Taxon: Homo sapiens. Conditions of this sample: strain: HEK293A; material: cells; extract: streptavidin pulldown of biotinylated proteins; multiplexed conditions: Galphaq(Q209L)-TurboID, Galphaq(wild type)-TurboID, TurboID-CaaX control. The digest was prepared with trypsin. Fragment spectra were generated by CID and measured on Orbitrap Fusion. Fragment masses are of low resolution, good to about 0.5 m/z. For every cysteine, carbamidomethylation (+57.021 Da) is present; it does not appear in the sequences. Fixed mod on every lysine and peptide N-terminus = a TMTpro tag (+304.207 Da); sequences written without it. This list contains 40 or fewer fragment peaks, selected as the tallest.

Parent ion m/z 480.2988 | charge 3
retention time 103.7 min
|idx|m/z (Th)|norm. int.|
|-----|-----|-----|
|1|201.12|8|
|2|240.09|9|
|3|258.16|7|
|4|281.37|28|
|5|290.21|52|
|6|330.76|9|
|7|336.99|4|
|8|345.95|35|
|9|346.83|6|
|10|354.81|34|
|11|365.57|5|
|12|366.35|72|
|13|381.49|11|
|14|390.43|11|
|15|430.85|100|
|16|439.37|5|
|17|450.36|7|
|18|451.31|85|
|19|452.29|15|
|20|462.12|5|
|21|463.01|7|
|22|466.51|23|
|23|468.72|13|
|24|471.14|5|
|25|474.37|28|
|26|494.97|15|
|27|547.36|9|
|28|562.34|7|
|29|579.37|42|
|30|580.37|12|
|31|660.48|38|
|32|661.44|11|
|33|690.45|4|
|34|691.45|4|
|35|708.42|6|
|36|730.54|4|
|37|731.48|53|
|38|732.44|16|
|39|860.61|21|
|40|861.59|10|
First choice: LELAEQK
P(correct): 99%
Monoisotopic mass: 1437.8688 Da | Explained intensity: 80% | Backbone bonds with an ion: 5 of 6 | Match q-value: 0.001 | Measured neutral mass: 1437.875 Da | Residues whose order the peaks leave open: L1-E2
Labelled peaks:
- 290.21: y(2) 2+
- 330.76: b(3) 2+
- 354.81: y(3) 2+
- 366.35: b(4) 2+
- 381.49: y(4)-H2O 2+
- 390.43: y(4) 2+
- 430.85: b(5) 2+
- 451.31: y(1)
- 452.29: y(1) isotope
- 474.37: parent-H2O 3+
- 494.97: b(6) 2+
- 547.36: b(2)
- 562.34: y(2)-NH3
- 579.37: y(2)
- 580.37: y(2) isotope
- 660.48: b(3)
- 661.44: b(3) isotope
- 690.45: y(3)-H2O
- 691.45: y(3)-NH3
- 708.42: y(3)
- 731.48: b(4)
- 732.44: b(4) isotope
- 860.61: b(5)
- 861.59: b(5) isotope